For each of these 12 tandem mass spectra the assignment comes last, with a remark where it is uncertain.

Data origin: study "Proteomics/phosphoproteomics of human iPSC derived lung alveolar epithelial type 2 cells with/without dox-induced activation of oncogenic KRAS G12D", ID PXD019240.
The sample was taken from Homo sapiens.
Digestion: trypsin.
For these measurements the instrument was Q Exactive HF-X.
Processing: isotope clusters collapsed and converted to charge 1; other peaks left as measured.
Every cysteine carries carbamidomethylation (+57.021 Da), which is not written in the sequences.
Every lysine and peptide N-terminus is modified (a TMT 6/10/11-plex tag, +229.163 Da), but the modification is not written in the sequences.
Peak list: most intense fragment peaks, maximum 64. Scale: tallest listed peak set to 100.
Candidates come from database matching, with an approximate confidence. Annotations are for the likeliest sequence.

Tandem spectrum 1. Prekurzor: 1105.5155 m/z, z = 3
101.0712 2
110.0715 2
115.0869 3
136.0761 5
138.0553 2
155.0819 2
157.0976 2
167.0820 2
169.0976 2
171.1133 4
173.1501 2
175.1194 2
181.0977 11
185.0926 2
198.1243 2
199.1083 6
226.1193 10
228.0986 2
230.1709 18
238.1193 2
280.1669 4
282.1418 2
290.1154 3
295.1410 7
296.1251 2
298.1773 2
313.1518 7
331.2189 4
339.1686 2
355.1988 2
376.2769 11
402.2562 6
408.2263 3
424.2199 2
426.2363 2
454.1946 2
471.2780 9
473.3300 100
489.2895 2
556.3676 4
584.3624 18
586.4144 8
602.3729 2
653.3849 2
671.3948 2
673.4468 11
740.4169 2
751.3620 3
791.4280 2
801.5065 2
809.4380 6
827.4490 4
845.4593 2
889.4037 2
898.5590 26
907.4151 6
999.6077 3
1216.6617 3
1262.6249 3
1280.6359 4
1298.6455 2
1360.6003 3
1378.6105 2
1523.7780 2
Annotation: 376.28 is y1 +K; 473.33 is y2 +P; 586.41 is y3 +L; 673.45 is y4 +S; 801.51 is y5 +Q; 898.56 is y6 +P; 999.61 is y7 +T; 1216.66 is y9 +GC; 1523.78 is y12 +GSY; 331.22 is b1 +T; 402.26 is b2 +A; 489.29 is b3 +S; 602.37 is b4 +I; 471.28 is b3-18; 584.36 is b4-18; 671.39 is b5-98; 751.36 is b5-18; 845.46 is b7-98; 157.10 is VG internal; 167.08 is SP-18 internal; 171.11 is PT-28 internal; 181.10 is PT-18 internal; 185.09 is SP internal; 198.12 is PQ-28 internal; 199.11 is PT internal; 226.12 is PQ internal; 280.17 is PTV-18 internal; 295.14 is PQS-18 internal; 298.18 is PTV internal; 313.15 is PQS internal; 355.20 is PTVG internal; 426.24 is PQSL internal; 101.07 is immonium Q; 136.08 is immonium Y; 230.17 is tag ion
Top hit: TASIS(+79.97)SSPSEGT(+79.97)PTVGSYGCTPQSLPK - very low, 30% or TASISSS(+79.97)PSEGT(+79.97)PTVGSYGCTPQSLPK - very low, 20% or TASISS(+79.97)SPSEGT(+79.97)PTVGSYGCTPQSLPK - very low, 10% or TASIS(+79.97)SSPS(+79.97)EGTPTVGSYGCTPQSLPK - very low, 5%
The site of the modification is ambiguous.

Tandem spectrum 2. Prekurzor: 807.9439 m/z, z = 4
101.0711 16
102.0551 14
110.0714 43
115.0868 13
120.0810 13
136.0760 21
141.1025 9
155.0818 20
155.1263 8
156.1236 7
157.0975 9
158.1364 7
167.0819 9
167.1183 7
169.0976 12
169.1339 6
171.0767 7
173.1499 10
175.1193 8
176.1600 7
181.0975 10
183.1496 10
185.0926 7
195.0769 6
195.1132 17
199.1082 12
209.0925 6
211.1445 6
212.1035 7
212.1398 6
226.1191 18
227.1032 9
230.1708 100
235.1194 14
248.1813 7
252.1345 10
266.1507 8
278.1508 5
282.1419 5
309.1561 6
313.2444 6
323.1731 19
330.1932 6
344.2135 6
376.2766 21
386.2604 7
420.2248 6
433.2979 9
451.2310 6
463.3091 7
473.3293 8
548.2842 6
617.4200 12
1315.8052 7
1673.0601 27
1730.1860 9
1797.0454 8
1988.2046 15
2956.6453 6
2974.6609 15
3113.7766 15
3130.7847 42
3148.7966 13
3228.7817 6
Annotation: 376.28 is y1 +K; 617.42 is y3 +QL; 1315.81 is y7; 1673.06 is y8 +K; 1988.20 is y11 +ISD; 344.21 is b1 +N; 101.07 is immonium Q; 102.06 is immonium E; 230.17 is tag ion
Top hit: NLTS(+79.97)SSLNDISDKPEKDQLK - very low, 25% or NLT(+79.97)SSSLNDISDKPEKDQLK - very low, 20% or NLTSS(+79.97)SLNDISDKPEKDQLK - very low, 20% or NLTSSS(+79.97)LNDISDKPEKDQLK - very low, 15%
The site of the modification is ambiguous.
Protein's organism: Homo sapiens

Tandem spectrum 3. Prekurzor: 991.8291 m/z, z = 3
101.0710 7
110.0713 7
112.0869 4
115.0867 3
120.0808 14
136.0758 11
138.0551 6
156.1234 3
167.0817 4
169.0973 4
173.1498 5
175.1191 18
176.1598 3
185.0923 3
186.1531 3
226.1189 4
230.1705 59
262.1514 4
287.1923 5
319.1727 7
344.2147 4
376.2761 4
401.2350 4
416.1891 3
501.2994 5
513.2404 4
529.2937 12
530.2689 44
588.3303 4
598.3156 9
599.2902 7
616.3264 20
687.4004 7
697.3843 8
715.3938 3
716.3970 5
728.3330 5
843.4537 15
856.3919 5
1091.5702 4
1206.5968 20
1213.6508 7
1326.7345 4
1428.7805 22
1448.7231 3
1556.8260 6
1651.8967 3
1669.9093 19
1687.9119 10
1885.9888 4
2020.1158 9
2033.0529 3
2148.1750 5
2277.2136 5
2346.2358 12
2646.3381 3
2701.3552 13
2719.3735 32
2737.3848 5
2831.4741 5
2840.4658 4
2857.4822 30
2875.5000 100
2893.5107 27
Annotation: 175.12 is y1 +R; 262.15 is y2 +S; 319.17 is y3 +G; 530.27 is y5 +PN; 287.19 is b1 +G; 344.21 is b2 +G; 401.24 is b3 +G; 529.29 is b4 +Q; 616.33 is b5 +S; 715.39 is b6 +V; 843.45 is b7 +Q; 1091.57 is b9 +FT; 1206.60 is b10 +D; 1448.72 is b12 +IE; 2020.12 is b15 +TLK; 2148.18 is b16 +Q; 2277.21 is b17 +E; 416.19 is y4-17; 513.24 is y5-17; 728.33 is y7-98; 856.39 is y8-98; 1213.65 is y9-98; 1326.73 is y10-98; 1556.83 is y12-98; 1669.91 is y13-98; 1885.99 is y15-98; 2033.05 is y16-98; 598.32 is b5-18; 697.38 is b6-18; 2346.24 is b18-98; 501.30 is a4; 588.33 is a5; 687.40 is a6; 101.07 is immonium Q; 112.09 is immonium R-17; 120.08 is immonium F; 230.17 is tag ion
Top hit: GGGQSVQFTDIETLKQES(+79.97)PNGSR - high, 99%
Formula: C117[13C]8H204N33[15N]2O46P
Theoretical neutral mass: 2972.4646 Da
Share of listed intensity explained: 53%
Bonds covered: 17 of 22
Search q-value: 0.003
Protein's organism: Homo sapiens

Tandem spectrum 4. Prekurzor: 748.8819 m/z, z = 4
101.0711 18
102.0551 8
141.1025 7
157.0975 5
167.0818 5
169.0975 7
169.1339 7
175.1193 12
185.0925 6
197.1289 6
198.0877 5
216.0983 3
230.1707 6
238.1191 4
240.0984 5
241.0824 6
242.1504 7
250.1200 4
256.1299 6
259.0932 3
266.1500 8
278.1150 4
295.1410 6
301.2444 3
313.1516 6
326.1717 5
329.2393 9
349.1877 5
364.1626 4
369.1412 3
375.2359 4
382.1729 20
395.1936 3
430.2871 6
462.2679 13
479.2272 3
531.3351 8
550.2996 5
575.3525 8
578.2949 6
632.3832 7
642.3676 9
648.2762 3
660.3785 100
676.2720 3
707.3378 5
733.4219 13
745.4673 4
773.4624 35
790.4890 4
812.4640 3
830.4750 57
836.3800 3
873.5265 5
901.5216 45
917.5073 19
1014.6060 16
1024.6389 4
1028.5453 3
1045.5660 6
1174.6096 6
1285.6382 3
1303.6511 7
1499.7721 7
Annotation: 175.12 is y1 +R; 375.24 is y3 +SL; 462.27 is y4 +S; 575.35 is y5 +L; 733.42 is y7 +AS; 830.48 is y8 +P; 917.51 is y9 +S; 1045.57 is y10 +Q; 1174.61 is y11 +E; 1303.65 is y12 +E; 1499.77 is y14 +PV; 329.24 is b1 +V; 430.29 is b2 +T; 531.34 is b3 +T; 660.38 is b4 +E; 773.46 is b5 +I; 901.52 is b6 +Q; 1014.61 is b7 +L; 812.46 is y8-18; 1028.55 is y10-17; 1285.64 is y12-18; 642.37 is b4-18; 301.24 is a1; 632.38 is a4; 745.47 is a5; 873.53 is a6; 141.10 is PA-28 internal; 157.10 is PS-28 internal; 167.08 is PS-18 internal; 169.10 is PA internal; 169.13 is PV-28 internal; 185.09 is PS internal; 197.13 is PV internal; 198.09 is SQ-18 internal; 216.10 is SQ internal; 238.12 is SPA-18 internal; 241.08 is EE-18 internal; 242.15 is IQ internal; 256.13 is SPA internal; 259.09 is EE internal; 295.14 is PSQ-18 internal; 313.15 is PSQ internal; 326.17 is PVE internal; 676.27 is PSQS(+79.97)PV internal; 101.07 is immonium Q; 102.06 is immonium E; 230.17 is tag ion
Top hit: VTTEIQLPSQS(+79.97)PVEEQSPASLSSLR - medium, 80% or VTTEIQLPS(+79.97)QSPVEEQSPASLSSLR - very low, 20%
The site of the modification is ambiguous.
Protein's organism: Homo sapiens

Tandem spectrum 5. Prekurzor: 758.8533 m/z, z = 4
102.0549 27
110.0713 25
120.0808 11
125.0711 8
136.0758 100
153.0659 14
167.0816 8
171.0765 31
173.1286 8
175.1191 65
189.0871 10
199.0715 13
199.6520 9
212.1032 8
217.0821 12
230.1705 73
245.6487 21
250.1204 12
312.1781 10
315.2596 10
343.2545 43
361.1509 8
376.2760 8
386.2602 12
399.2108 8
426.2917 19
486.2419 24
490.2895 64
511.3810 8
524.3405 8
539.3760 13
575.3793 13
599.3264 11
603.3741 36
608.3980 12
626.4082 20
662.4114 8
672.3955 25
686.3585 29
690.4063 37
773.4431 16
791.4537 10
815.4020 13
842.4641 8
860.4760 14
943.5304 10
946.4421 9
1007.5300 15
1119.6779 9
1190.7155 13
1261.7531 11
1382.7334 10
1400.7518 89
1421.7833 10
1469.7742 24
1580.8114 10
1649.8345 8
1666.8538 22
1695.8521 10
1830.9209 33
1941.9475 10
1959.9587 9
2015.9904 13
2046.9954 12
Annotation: 175.12 is y1 +R; 312.18 is y2 +H; 399.21 is y3 +S; 486.24 is y4 +S; 599.33 is y5 +L; 686.36 is y6 +S; 815.40 is y7 +E; 946.44 is y8 +M; 1400.75 is y10 +PK; 343.25 is b1 +L; 490.29 is b2 +M(+15.99); 603.37 is b3 +L; 690.41 is b4 +S; 791.45 is b5 +T; 1007.53 is b7 +SE; 1382.73 is y10-18; 1469.77 is y11-98; 426.29 is b2-64; 539.38 is b3-64; 626.41 is b4-64; 672.40 is b4-18; 773.44 is b5-18; 860.48 is b6-18; 943.53 is b7-64; 315.26 is a1; 575.38 is a3; 662.41 is a4; 171.08 is ST-18 internal; 189.09 is ST internal; 199.07 is SE-18 internal; 217.08 is SE internal; 102.05 is immonium E; 110.07 is immonium H; 136.08 is immonium Y; 230.17 is tag ion
Top hit: LM(+15.99)LSTSEYS(+79.97)QS(+79.97)PKMESLSSHR - medium, 70% or LM(+15.99)LSTSEY(+79.97)SQS(+79.97)PKMESLSSHR - very low, 25%
The site of the modification is ambiguous.
Protein's organism: Homo sapiens

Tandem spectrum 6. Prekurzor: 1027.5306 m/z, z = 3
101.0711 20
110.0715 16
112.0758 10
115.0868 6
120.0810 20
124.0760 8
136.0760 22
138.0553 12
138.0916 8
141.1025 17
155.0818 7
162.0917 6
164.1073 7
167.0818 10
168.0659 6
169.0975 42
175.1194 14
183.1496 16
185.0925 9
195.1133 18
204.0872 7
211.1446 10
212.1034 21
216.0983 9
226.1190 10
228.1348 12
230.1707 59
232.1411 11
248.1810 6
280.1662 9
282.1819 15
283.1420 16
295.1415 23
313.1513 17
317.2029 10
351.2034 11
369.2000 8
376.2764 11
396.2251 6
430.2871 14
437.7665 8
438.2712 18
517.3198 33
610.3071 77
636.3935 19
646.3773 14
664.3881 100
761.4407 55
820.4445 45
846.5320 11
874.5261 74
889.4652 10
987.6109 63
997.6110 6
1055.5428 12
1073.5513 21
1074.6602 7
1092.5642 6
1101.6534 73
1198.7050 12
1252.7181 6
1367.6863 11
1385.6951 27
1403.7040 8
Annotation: 175.12 is y1 +R; 232.14 is y2 +G; 369.20 is y3 +H; 610.31 is y6 +PGS; 820.44 is y8 +PL; 317.20 is b1 +S; 430.29 is b2 +L; 517.32 is b3 +S; 664.39 is b4 +F; 761.44 is b5 +P; 874.53 is b6 +I; 987.61 is b7 +L; 1101.65 is b8 +N; 1198.71 is b9 +P; 889.47 is y9-98; 1073.55 is y11-98; 1385.70 is y14-98; 646.38 is b4-18; 1252.72 is b10-17; 636.39 is a4; 846.53 is a6; 141.10 is PA-28 internal; 155.08 is PG internal; 167.08 is PS-18 internal; 169.10 is PA internal; 183.15 is PI-28 internal; 185.09 is PS internal; 211.14 is PI internal; 212.10 is NP internal; 216.10 is SQ internal; 226.12 is QP internal; 228.13 is LN internal; 282.18 is PAL internal; 283.14 is NPA internal; 295.14 is SQP-18 internal; 313.15 is SQP internal; 396.23 is LNPA internal; 438.27 is PILN internal; 101.07 is immonium Q; 110.07 is immonium H; 120.08 is immonium F; 230.17 is tag ion
Top hit: SLSFPILNPALSQPSQPSS(+79.97)PLPGSHGR - fairly high, 95%
Formula: C131[13C]4H216N36[15N]O43P
Theoretical neutral mass: 3079.5695 Da
Share of listed intensity explained: 84%
Bonds covered: 14 of 26
Protein's organism: Homo sapiens

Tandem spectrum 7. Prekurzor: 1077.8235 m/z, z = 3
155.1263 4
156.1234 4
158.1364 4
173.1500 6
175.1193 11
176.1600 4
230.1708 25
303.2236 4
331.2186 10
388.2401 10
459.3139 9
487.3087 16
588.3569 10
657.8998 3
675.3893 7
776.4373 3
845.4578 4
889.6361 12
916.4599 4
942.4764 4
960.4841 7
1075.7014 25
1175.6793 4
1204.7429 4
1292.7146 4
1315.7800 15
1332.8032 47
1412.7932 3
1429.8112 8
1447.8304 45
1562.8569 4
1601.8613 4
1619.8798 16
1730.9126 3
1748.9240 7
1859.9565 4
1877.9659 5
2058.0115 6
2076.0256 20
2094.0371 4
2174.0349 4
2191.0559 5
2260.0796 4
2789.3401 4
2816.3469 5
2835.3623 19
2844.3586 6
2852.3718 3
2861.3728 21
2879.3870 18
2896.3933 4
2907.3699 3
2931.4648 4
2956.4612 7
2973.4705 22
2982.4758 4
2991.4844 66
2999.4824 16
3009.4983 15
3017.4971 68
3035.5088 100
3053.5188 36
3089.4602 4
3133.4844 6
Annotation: 175.12 is y1 +R; 889.64 is y3 +KK; 1075.70 is y5 +GE; 1204.74 is y6 +E; 1332.80 is y7 +Q; 1447.83 is y8 +D; 1562.86 is y9 +D; 1619.88 is y10 +G; 1748.92 is y11 +E; 1877.97 is y12 +E; 331.22 is b1 +T; 388.24 is b2 +G; 487.31 is b3 +V; 588.36 is b4 +T; 675.39 is b5 +S; 776.44 is b6 +T; 1315.78 is y7-17; 657.90 is y7-18^2; 1429.81 is y8-18; 1601.86 is y10-18; 1730.91 is y11-18; 1859.96 is y12-18; 2076.03 is y14-98; 2191.06 is y15-98; 845.46 is b7-98; 960.48 is b8-98; 303.22 is a1; 459.31 is a3; 230.17 is tag ion
Top hit: TGVTSTS(+79.97)DS(+79.97)EEEGDDQEGEKKR - fairly high, 95%
Formula: C116[13C]12H212N31[15N]3O58P2
Theoretical neutral mass: 3230.4474 Da
Share of listed intensity explained: 41%
Bonds covered: 16 of 21
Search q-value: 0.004
Protein's organism: Homo sapiens

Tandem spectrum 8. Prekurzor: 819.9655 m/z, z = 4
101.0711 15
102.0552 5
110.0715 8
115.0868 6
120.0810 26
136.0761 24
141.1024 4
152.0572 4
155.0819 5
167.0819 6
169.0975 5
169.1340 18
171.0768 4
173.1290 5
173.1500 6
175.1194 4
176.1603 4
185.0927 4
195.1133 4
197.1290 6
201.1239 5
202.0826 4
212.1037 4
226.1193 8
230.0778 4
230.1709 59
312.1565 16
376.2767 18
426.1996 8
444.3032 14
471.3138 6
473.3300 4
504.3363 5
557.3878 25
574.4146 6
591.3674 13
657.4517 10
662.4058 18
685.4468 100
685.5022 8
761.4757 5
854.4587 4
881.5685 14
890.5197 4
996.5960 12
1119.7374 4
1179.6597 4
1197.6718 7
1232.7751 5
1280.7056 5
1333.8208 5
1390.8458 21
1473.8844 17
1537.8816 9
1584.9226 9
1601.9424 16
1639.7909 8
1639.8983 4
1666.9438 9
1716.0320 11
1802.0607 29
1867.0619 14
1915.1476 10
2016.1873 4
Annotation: 376.28 is y1 +K; 504.34 is y2 +Q; 591.37 is y3 +S; 662.41 is y4 +A; 761.48 is y5 +V; 1232.78 is y7 +NK; 1333.82 is y8 +T; 1390.85 is y9 +G; 1537.88 is y10 +M(+15.99); 444.30 is b2 +LT; 557.39 is b3 +L; 685.45 is b4 +Q; 881.57 is b6 +PV; 996.60 is b7 +D; 1197.67 is b9 +NS; 1473.88 is y10-64; 1601.94 is y11-64; 1802.06 is y13-64; 1915.15 is y14-64; 2016.19 is y15-64; 1179.66 is b9-18; 1280.71 is b10-18; 657.45 is a4; 312.16 is PVD internal; 426.20 is PVDN internal; 101.07 is immonium Q; 230.17 is tag ion
Top hit: LTLQPVDNSTISLQM(+15.99)GTNKVASQK - high, 99%
Formula: C133[13C]12H249N34[15N]3O45S
Theoretical neutral mass: 3275.8368 Da
Share of listed intensity explained: 64%
Bonds covered: 15 of 23
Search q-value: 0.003
Protein's organism: Homo sapiens

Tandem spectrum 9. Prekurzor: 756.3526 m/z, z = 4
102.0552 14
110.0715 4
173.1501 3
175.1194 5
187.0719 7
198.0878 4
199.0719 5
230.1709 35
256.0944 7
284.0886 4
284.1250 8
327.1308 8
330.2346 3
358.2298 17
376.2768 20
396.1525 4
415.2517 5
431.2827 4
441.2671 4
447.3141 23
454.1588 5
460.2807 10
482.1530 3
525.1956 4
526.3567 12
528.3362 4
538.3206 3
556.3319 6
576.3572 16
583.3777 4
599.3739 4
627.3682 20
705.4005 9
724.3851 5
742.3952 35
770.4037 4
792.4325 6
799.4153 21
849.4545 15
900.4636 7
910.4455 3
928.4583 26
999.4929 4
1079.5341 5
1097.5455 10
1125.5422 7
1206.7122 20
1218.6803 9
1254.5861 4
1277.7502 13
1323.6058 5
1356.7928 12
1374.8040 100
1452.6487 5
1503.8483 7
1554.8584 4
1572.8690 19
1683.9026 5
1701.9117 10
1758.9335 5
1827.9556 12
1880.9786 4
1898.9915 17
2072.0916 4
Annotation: 376.28 is y1 +K; 447.31 is y2 +A; 576.36 is y3 +E; 705.40 is y4 +E; 792.43 is y5 +S; 849.45 is y6 +G; 1206.71 is y7 +K; 1277.75 is y8 +A; 1374.80 is y9 +P; 1503.85 is y10 +E; 358.23 is b1 +Q; 556.33 is b3 +TP; 627.37 is b4 +A; 742.40 is b5 +D; 799.42 is b6 +G; 928.46 is b7 +E; 999.49 is b8 +A; 1356.79 is y9-18; 1572.87 is y11-98; 1701.91 is y12-98; 1758.93 is y13-98; 441.27 is b2-18; 538.32 is b3-18; 724.39 is b5-18; 910.45 is b7-18; 1125.54 is b10-98; 1254.59 is b11-98; 330.23 is a1; 431.28 is a2; 528.34 is a3; 599.37 is a4; 900.46 is a7; 187.07 is AD internal; 284.13 is PAD internal; 526.36 is PAK internal; 583.38 is PAKG internal; 102.06 is immonium E; 230.17 is tag ion
Top hit: QTPADGEAS(+79.97)GES(+79.97)EPAKGSEEAK - high, 99%
Formula: C111[13C]12H201N28[15N]3O52P2
Theoretical neutral mass: 3021.3826 Da
Share of listed intensity explained: 78%
Bonds covered: 17 of 21
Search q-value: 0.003
Protein's organism: Homo sapiens

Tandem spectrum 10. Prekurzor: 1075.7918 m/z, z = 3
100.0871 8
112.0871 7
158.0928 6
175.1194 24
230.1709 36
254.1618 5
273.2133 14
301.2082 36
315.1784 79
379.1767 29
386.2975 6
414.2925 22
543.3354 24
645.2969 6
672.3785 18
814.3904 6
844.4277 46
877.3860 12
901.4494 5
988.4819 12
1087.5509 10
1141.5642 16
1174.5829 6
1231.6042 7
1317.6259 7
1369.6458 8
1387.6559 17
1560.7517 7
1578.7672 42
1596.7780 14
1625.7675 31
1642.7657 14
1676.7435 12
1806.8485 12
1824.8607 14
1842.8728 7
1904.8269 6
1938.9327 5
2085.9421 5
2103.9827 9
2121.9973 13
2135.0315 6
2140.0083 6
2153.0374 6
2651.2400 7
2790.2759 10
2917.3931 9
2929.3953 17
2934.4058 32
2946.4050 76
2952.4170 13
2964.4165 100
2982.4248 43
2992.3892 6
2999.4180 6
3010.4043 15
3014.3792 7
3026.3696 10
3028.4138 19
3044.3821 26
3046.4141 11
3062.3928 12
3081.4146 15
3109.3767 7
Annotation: 175.12 is y1 +R; 379.18 is y3 +GM(+15.99); 877.39 is y8; 301.21 is b1 +A; 414.29 is b2 +L; 543.34 is b3 +E; 672.38 is b4 +E; 844.43 is b6 +GD; 901.45 is b7 +G; 988.48 is b8 +S; 1087.55 is b9 +V; 1174.58 is b10 +S; 1231.60 is b11 +G; 158.09 is y1-17; 315.18 is y3-64; 645.30 is y6-64; 1642.77 is y15-98; 1676.74 is y15-64; 1387.66 is b13-98; 1842.87 is b17-98; 273.21 is a1; 386.30 is a2; 112.09 is immonium R-17; 230.17 is tag ion
Top hit: ALEEGDGSVSGSS(+79.97)PRSDIS(+79.97)QPASQDGM(+15.99)R - medium, 75% or ALEEGDGSVSGS(+79.97)SPRSDIS(+79.97)QPASQDGM(+15.99)R - very low, 10% or ALEEGDGSVSGSS(+79.97)PRS(+79.97)DISQPASQDGM(+15.99)R - very low, 5%
The site of the modification is ambiguous.
Protein's organism: Homo sapiens

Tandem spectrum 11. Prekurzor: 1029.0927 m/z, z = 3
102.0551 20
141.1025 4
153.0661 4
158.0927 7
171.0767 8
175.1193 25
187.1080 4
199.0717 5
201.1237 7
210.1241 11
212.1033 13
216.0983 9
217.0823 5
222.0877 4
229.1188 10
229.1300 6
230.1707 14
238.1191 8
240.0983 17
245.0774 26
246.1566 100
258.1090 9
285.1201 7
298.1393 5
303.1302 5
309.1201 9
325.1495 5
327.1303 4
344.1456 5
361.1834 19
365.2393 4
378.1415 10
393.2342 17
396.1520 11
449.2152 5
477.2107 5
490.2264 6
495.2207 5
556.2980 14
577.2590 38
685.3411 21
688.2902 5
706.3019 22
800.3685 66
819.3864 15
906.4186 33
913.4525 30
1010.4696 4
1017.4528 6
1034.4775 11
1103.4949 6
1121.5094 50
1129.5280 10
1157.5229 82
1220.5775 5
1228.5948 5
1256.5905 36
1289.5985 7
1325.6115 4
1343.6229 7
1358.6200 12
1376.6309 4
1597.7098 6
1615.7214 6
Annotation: 175.12 is y1 +R; 246.16 is y2 +A; 361.18 is y3 +D; 490.23 is y4 +E; 577.26 is y5 +S; 706.30 is y6 +E; 819.39 is y7 +L; 906.42 is y8 +S; 1034.48 is y9 +Q; 1121.51 is y10 +S; 1220.58 is y11 +V; 393.23 is b1 +Y; 556.30 is b2 +Y; 685.34 is b3 +E; 800.37 is b4 +D; 913.45 is b5 +L; 1157.52 is b7 +DE; 1256.59 is b8 +V; 1343.62 is b9 +S; 158.09 is y1-17; 229.13 is y2-17; 688.29 is y6-18; 1017.45 is y9-17; 1103.49 is y10-18; 1289.60 is y12-98; 1376.63 is y13-98; 1010.47 is b6-18; 1325.61 is b9-18; 365.24 is a1; 1129.53 is a7; 1228.59 is a8; 187.11 is VS internal; 199.07 is ES-18 internal; 201.12 is SL internal; 216.10 is SQ internal; 217.08 is ES internal; 229.12 is DL internal; 245.08 is ED internal; 285.12 is SQS-18 internal; 303.13 is SQS internal; 344.15 is DLD internal; 102.06 is immonium E; 230.17 is tag ion
Top hit: YYEDLDEVSS(+79.97)TSS(+79.97)VSQSLESEDAR - low, 40% or YYEDLDEVSST(+79.97)SS(+79.97)VSQSLESEDAR - very low, 30% or YYEDLDEVSS(+79.97)TS(+79.97)SVSQSLESEDAR - very low, 10% or YYEDLDEVSST(+79.97)S(+79.97)SVSQSLESEDAR - very low, 5%
The site of the modification is ambiguous.
Protein's organism: Homo sapiens

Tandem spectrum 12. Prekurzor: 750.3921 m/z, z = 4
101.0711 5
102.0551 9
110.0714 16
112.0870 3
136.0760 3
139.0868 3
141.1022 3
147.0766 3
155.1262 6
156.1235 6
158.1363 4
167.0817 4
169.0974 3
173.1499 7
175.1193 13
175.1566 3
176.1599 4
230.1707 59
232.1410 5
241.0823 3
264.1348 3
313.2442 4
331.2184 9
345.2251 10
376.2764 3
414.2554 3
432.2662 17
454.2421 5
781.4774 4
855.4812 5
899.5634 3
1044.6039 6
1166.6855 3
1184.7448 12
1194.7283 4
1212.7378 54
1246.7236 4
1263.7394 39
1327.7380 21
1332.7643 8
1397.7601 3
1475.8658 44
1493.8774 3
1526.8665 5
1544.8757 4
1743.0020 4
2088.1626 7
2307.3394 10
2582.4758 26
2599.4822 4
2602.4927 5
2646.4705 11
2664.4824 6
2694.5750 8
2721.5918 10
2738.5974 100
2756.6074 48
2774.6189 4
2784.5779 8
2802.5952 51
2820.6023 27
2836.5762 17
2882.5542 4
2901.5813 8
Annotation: 175.12 is y1 +R; 232.14 is y2 +G; 345.23 is y3 +L; 331.22 is b1 +T; 432.27 is b2 +T; 855.48 is b6; 1212.74 is b7 +K; 899.56 is y7-98; 1327.74 is y11-98; 414.26 is b2-18; 1194.73 is b7-18; 1475.87 is b10-98; 1184.74 is a7; 781.48 is PPTQK internal; 101.07 is immonium Q; 112.09 is immonium R-17; 230.17 is tag ion
Top hit: TTPPTQKPPS(+79.97)PPM(+15.99)SGKGT(+79.97)LGR - medium, 65% or TTPPTQKPPS(+79.97)PPM(+15.99)S(+79.97)GKGTLGR - very low, 20%
The site of the modification is ambiguous.
Protein's organism: Homo sapiens